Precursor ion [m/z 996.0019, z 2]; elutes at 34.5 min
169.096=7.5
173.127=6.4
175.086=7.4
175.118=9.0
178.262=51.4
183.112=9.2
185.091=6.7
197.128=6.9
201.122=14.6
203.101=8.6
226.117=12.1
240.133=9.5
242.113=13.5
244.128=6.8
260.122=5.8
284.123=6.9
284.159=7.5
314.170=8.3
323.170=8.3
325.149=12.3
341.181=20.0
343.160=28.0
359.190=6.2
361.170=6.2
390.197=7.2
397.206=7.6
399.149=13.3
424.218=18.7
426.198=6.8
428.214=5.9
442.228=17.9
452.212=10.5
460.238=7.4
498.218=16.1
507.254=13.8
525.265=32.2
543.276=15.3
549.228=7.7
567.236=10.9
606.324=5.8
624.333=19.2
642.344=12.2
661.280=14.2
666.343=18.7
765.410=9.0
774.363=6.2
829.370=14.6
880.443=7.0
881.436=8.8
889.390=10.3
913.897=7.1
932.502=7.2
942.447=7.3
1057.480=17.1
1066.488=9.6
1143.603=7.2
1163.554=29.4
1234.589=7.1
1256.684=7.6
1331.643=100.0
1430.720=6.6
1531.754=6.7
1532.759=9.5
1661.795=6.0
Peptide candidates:
- TTGTVTVPAPADDVYIDAGK 0.99
Mods: none | Calculated mass: 1989.9895 Da | Mass error: -0.1 ppm | Share of listed intensity explained: 50% | Bonds covered: 12 of 19 | Observed mass: 1989.989 Da
Matched peaks: 390.197 = y4 | 666.343 = y6 | 765.410 = y7 | 880.443 = y8 | 1163.554 = y11 | 1234.589 = y12 | 1331.643 = y13 | 1430.720 = y14 | 1531.754 = y15 | 203.101 = b2 | 260.122 = b3 | 361.170 = b4 | 460.238 = b5 | 185.091 = b2-18 | 242.113 = b3-18 | 343.160 = b4-18 | 442.228 = b5-18 | 543.276 = b6-18 | 642.344 = b7-18 | 240.133 = internal-APA | 284.123 = internal-PAD | 359.190 = internal-TGTV | 399.149 = internal-PADD | 452.212 = internal-PAPAD | 498.218 = internal-PADDV | 567.236 = internal-PAPADD | 661.280 = internal-PADDVY | 1532.759 = y15 isotope

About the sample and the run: Proteins were cut into peptides with trypsin. Instrument: Orbitrap Fusion Lumos (fragmentation by HCD).